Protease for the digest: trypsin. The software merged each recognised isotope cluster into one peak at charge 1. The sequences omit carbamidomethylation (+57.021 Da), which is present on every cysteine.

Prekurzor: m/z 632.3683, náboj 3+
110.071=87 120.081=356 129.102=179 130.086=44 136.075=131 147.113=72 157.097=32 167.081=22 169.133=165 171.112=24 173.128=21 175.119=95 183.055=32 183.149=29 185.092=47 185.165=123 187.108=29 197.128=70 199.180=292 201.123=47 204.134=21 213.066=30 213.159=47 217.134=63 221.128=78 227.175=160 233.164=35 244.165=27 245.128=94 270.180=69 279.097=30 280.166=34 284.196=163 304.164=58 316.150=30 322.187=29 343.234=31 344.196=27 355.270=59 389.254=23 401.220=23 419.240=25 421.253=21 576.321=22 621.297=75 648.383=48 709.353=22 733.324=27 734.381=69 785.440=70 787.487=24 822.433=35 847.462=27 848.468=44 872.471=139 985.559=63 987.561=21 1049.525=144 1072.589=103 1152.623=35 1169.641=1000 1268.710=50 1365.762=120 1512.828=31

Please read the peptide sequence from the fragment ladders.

In neutral form, the 3+ precursor at m/z 632.3683 has a mass of 1894.083 Da.

In the y series, reading runs from the C-terminus and begins at water plus a proton (19.018):
y1 175.119: +156.101 = R
y2 322.187: +147.068 = F
y3 421.253: +99.066 = V
y5 648.383: +227.130 = possibly A + R, or L/I + N, or Q + V (order not shown)
y6 785.440: +137.057 = H
y7 872.471: +87.031 = S
y8 985.559: +113.088 = L/I
y9 1072.589: +87.030 = S
y10 1169.641: +97.052 = P
y11 1268.710: +99.069 = V
y12 1365.762: +97.052 = P
y13 1512.828: +147.066 = F
From the last y ion to the intact peptide (MH+): 382.26 = a stretch that the mass alone does not identify

With a proton (1.007) as the starting point, the b ladder from the N-terminus reads:
b2 227.175: +226.168 = a gap consistent with L/I + L/I
b3 284.196: +57.021 = G

The complement of y 1512.828 lies 99.07 from b 284.196: V

Together the steps give (226.168 Da)GVFPVPSLSH(227.130 Da)VFR, with each open stretch written as its mass. L stands for leucine or isoleucine, which have the same mass.

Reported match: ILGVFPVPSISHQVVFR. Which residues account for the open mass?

226.168 = IL (calculated 226.168)
227.130 = QV (calculated 227.127)
Its calculated mass is 1894.083 Da, and the precursor gives 1894.083.

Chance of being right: 99%
Matched peaks: 110.071 = imm(H); 120.081 = imm(F); 129.102 = int GV-CO; 157.097 = int GV; 167.081 = int PS-H2O; 169.133 = int PV-CO; 171.112 = int LG; 173.128 = int SI-CO; 175.119 = y1; 185.092 = int PS; 197.128 = int PV; 199.180 = a2; 201.123 = int SI; 217.134 = int FP-CO; 227.175 = b2; 245.128 = int FP; 270.180 = int LGV; 284.196 = b3; 304.164 = int GVF; 322.187 = y2; 344.196 = int VFP; 401.220 = int GVFP; 421.253 = y3; 576.321 = y10-H2O++; 648.383 = y5; 785.440 = y6; 872.471 = y7; 985.559 = y8; 1072.589 = y9; 1152.623 = y10-NH3; 1169.641 = y10; 1268.710 = y11; 1365.762 = y12; 1512.828 = y13